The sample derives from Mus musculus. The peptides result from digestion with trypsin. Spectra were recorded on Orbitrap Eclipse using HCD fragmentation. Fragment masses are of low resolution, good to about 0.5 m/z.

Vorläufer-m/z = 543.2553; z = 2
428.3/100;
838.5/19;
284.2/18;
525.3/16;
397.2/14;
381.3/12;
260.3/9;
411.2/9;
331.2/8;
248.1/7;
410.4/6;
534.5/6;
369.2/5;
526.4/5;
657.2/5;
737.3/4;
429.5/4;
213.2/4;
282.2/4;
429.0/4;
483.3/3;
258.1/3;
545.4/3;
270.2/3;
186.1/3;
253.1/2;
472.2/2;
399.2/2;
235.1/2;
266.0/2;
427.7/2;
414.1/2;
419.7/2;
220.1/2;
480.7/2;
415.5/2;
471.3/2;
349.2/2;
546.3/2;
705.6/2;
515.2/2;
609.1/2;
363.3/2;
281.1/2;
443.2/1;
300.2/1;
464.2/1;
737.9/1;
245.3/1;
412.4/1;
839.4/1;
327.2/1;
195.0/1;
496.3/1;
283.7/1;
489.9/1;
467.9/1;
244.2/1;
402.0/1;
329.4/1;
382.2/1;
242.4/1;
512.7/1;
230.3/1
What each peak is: 284.2 = y2, 381.3 = y3, 737.3 = y7, 369.2 = y7(2+), 838.5 = y8, 248.1 = b2, 331.2 = b3-H2O, 534.5 = prec-H2O(2+), 382.2 = y3 isotope, 839.4 = y8 isotope
Sequences that fit:
1) SC(cam)TGALDPHK | 0.98
Modified residues: carbamidomethylation on C2 | Mass error: -1.0 ppm | Backbone bonds with an ion: 4 of 9 | Precursor neutral mass: 1084.496 Da | Order not fixed by the main ion series: S1-C2, G4-D7, H9-K10